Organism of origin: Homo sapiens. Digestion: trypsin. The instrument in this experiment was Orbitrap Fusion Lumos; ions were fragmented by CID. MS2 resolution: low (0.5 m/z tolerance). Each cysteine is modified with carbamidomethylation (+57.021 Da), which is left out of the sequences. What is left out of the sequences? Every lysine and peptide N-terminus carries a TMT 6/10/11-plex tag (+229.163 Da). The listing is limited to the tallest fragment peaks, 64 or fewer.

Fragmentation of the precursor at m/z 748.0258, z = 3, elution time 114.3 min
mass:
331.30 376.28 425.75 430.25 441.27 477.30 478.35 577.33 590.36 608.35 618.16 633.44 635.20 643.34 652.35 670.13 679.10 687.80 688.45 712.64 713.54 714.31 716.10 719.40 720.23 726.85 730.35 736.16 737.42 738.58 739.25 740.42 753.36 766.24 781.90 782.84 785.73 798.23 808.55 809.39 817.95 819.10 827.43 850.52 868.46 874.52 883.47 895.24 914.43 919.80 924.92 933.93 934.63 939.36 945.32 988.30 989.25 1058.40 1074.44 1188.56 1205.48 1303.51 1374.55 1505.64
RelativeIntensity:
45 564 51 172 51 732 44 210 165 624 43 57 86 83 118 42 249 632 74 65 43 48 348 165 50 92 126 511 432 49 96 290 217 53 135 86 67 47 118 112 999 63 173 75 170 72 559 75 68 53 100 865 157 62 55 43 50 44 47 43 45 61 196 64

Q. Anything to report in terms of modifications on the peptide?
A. Modifications to report: none.

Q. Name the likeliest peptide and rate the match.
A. {"TVFYSSCNDAMEMTK": "99%"}

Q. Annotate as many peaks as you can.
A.
376.28	y1
477.30	y2
608.35	y3
737.42	y4
868.46	y5
939.36	y6
331.30	b1
430.25	b2
577.33	b3
740.42	b4
827.43	b5
914.43	b6
1074.44	b7
1188.56	b8
1303.51	b9
652.35	b9++
1374.55	b10
687.80	b10++
1505.64	b11
753.36	b11++
817.95	b12++
883.47	b13++
933.93	b14++
590.36	y3-H2O
719.40	y4-H2O
850.52	y5-H2O
643.34	b9-H2O++
874.52	b13-H2O++
924.92	b14-H2O++
478.35	y2 M+1
720.23	y4-H2O M+1
738.58	y4 M+1

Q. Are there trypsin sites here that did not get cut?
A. It has none.

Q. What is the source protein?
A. Outer kinetochore KNL1 complex subunit KNL1 (KNL1, Q8NG31), residues 453 to 467.

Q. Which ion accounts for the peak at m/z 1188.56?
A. The annotation at m/z 1188.56 is b8, which stands for the first 8 residues (TVFYSSCN), charge 1+.